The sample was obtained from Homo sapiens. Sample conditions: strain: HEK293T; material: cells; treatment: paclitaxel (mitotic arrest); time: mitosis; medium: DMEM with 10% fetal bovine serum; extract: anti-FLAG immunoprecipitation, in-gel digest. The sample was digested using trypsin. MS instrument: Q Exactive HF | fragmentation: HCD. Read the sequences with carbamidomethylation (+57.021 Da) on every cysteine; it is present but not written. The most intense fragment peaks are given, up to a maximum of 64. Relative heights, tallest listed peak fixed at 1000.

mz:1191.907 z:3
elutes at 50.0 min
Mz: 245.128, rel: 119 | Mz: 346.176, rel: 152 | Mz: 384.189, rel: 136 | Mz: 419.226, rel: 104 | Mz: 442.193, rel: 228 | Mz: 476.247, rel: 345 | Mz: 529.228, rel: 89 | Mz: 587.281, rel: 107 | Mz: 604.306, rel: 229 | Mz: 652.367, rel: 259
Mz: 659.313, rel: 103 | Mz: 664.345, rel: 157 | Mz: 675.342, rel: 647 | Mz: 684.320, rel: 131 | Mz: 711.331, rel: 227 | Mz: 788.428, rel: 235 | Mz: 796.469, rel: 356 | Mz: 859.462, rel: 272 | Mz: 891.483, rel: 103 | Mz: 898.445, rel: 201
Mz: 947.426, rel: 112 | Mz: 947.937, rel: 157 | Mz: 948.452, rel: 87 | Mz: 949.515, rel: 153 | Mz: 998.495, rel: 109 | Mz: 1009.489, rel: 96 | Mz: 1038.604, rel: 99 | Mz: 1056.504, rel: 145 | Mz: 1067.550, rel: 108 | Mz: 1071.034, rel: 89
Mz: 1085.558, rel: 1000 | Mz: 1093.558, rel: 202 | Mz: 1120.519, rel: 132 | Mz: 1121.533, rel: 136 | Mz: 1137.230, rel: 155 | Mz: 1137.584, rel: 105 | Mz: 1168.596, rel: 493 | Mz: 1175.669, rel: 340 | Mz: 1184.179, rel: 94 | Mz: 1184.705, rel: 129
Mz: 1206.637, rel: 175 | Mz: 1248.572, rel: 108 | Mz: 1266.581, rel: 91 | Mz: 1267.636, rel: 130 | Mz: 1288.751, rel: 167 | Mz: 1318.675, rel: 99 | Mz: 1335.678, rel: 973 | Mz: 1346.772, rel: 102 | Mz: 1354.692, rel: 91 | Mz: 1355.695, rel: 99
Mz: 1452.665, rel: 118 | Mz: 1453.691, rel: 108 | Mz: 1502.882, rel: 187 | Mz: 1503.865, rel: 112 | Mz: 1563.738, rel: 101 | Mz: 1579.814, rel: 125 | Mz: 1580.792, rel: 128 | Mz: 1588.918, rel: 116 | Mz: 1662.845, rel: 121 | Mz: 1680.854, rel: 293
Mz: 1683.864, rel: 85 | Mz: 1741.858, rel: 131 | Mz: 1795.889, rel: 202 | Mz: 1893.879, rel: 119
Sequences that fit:
- TPKPVEPAASDLEPFTPTDQSVT[Phospho]PEAIAQGGQSK, fairly confident
Modifications: phosphorylation on T23
Intensity explained: 62%
Protein's organism: Homo sapiens
What each peak is:
419.226,y4
476.247,y5
604.306,y6
675.342,y7
788.428,y8
859.462,y9
1085.558,y11
1266.581,y12
1452.665,y14
1893.879,y18
947.426,y18++
652.367,b6
1093.558,b11
1206.637,b12
1335.678,b13
1579.814,b15
1680.854,b16
587.281,y6-NH3
1067.550,y11-H2O
1168.596,y12-H3PO4
1248.572,y12-H2O
1354.692,y14-H3PO4
1795.889,y18-H3PO4
898.445,y18-H3PO4++
1071.034,y21-H3PO4++
1662.845,b16-H2O
245.128,internal-PF
346.176,internal-PFT
442.193,internal-PTDQ
529.228,internal-PTDQS
1355.695,y14-H3PO4 M+1